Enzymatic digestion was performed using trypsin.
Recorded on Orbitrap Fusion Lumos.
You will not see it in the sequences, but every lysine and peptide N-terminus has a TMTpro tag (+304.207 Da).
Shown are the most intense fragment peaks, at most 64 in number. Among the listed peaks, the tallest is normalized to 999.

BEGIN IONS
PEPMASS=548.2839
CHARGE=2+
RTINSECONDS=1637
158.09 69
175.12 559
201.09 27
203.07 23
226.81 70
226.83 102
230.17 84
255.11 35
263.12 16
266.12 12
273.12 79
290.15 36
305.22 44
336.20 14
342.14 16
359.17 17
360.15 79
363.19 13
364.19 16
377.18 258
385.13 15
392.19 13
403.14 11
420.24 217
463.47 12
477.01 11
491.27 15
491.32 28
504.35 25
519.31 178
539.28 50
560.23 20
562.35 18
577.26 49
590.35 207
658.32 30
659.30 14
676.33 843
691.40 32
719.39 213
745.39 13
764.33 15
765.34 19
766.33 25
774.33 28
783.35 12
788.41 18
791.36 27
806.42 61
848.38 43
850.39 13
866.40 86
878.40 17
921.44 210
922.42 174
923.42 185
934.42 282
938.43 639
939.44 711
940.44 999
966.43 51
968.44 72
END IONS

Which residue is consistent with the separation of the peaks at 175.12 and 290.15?
The separation is 115.03, consistent with aspartate (D) at residue mass 115.03.

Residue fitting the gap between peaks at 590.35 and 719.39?
Gap: 129.04 | Match: glutamate (E) | Residue mass: 129.04

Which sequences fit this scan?
DVAESDR
Confidence: high, 99%

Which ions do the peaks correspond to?
175.12 -> y1 +R | 290.15 -> y2 +D | 377.18 -> y3 +S | 577.26 -> y5 +AE | 676.33 -> y6 +V | 420.24 -> b1 +D | 519.31 -> b2 +V | 590.35 -> b3 +A | 719.39 -> b4 +E | 806.42 -> b5 +S | 921.44 -> b6 +D | 158.09 -> y1-17 | 273.12 -> y2-17 | 359.17 -> y3-18 | 360.15 -> y3-17 | 560.23 -> y5-17 | 658.32 -> y6-18 | 659.30 -> y6-17 | 788.41 -> b5-18 | 491.32 -> a2 | 562.35 -> a3 | 691.40 -> a4 | 539.28 -> parent-18(2+) | 201.09 -> int AE | 203.07 -> int SD | 403.14 -> int AESD | 305.22 -> intact tag

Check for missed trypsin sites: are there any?
None.

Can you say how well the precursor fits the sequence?
The m/z calculates to 548.2837, so the error is +0.4 ppm.

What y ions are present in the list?
y1, y2, y3, y5 and y6.